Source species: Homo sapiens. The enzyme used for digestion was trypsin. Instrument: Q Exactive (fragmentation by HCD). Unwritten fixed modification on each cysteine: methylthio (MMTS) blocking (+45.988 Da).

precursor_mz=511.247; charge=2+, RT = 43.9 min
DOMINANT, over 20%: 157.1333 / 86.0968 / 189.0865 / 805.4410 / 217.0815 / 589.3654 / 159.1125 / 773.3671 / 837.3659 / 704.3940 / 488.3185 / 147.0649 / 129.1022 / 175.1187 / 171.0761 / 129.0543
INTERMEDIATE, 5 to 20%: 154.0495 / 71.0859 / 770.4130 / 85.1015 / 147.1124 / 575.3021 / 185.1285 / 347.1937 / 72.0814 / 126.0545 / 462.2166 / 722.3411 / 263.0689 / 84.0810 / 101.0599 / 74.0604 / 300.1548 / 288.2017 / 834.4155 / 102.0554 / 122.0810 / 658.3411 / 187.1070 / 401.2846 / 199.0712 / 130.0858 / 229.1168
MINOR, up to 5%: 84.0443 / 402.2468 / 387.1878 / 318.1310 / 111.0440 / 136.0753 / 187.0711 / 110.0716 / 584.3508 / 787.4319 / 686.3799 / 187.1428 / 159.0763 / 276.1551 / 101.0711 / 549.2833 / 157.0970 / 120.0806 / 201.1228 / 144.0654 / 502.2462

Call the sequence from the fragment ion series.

The precursor ion at m/z 511.247 carries charge 2+, so its neutral mass is 1020.479 Da.

For the y series, read from the C-terminus and start from water plus a proton (19.018):
y1 147.1124: +128.0946 = K
y2 276.1551: +129.0427 = E
y3 347.1937: +71.0386 = A
y4 462.2166: +115.0229 = D
y5 575.3021: +113.0855 = L/I
y6 722.3411: +147.0390 = M(+15.99)
y7 837.3659: +115.0248 = D
How far from the last y ion to MH+? 184.12 = possibly A + L/I (order not shown)

Starting from a proton (1.007), the b series reads from the N-terminus:
b2 185.1285: +184.1212 = possibly A + L/I (order not shown)
b3 300.1548: +115.0263 = D

Partial sequence: [gap 184.1212]DM[Oxidation]LDAEK. L is written for L/I.

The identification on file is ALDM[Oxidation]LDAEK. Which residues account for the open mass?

AL weighs 184.121, for the gap of 184.1212.
Peptide mass: 1020.480 Da (calculated).

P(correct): 99%
Fragment annotation: 84.0443 immonium E-H2O | 84.0810 immonium K-NH3 | 86.0968 immonium L/I | 102.0554 immonium E | 129.1022 y1-H2O+ | 130.0858 y1-NH3+ | 147.1124 y1+ | 157.1333 a2+ | 185.1285 b2+ | 276.1551 y2+ | 300.1548 b3+ | 347.1937 y3+ | 462.2166 y4+ | 502.2462 precursor-H2O++ | 575.3021 y5+ | 658.3411 y6-CH4SO+ | 722.3411 y6+ | 773.3671 y7-CH4SO+ | 837.3659 y7+